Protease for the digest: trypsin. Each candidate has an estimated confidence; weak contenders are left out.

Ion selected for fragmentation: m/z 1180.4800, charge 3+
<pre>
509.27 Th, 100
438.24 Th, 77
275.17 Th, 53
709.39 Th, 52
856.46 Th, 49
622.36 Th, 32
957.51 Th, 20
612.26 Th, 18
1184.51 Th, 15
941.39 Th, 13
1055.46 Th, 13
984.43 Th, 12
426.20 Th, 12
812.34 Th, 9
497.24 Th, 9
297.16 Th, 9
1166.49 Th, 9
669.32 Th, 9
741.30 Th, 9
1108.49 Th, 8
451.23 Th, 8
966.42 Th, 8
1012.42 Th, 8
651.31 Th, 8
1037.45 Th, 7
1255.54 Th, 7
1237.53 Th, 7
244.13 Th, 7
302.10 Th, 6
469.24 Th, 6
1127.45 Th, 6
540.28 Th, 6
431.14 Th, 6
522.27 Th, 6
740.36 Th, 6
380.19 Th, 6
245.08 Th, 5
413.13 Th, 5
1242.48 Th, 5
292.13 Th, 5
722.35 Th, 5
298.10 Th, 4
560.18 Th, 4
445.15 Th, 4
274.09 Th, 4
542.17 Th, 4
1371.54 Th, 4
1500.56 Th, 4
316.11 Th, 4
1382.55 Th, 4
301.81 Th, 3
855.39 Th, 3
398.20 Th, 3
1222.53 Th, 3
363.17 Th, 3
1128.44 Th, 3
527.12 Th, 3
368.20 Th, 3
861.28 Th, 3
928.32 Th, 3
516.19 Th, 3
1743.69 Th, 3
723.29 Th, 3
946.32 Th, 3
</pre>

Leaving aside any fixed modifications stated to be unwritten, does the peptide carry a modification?
Yes, as follows: carbamidomethylation on C23 and trioxidation on C25.

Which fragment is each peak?
y3 +GAK 275.17, y4 +Y 438.24, y5 +A 509.27, y6 +L 622.36, y7 +S 709.39, y8 +F 856.46, y9 +T 957.51, y10 +C[+47.9847] 1108.49, y11 +N 1222.53, b3 +AAT 244.13, b5 +PG 398.20, b6 +A 469.24, b7 +A 540.28, b8 +E 669.32, b9 +A 740.36, b10 +D 855.39, b11 +E 984.43, b12 +A 1055.46, b13 +E 1184.51, b14 +A 1255.54, b18 1743.69, b5-18 380.19, b6-18 451.23, b7-18 522.27, b8-18 651.31, b9-18 722.35, b11-18 966.42, b12-18 1037.45, b13-18 1166.49, b14-18 1237.53, internal DE 245.08, internal AYG 292.13, internal PGAA 297.16, internal EAD-18 298.10, internal ADD 302.10, internal EAD 316.11, internal AYGA 363.17, internal PGAAE 426.20, internal EADD 431.14, internal EADE 445.15, internal PGAAEA 497.24, internal C[+57.0215]NC[+47.9847]T 527.12

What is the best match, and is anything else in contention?
AATPGAAEADEAEADDEEGEDLC[+57.0215]NC[+47.9847]TFSLAYGAK
Estimated probability: 90%

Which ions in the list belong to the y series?
y3, y4, y5, y6, y7, y8, y9, y10 and y11.

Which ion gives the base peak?
The ion at m/z 509.27 is y5, corresponding to the last 5 residues (AYGAK), charge 1+.

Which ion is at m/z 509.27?
The ion y5 gives the peak at m/z 509.27; it corresponds to the last 5 residues (AYGAK), charge 1+.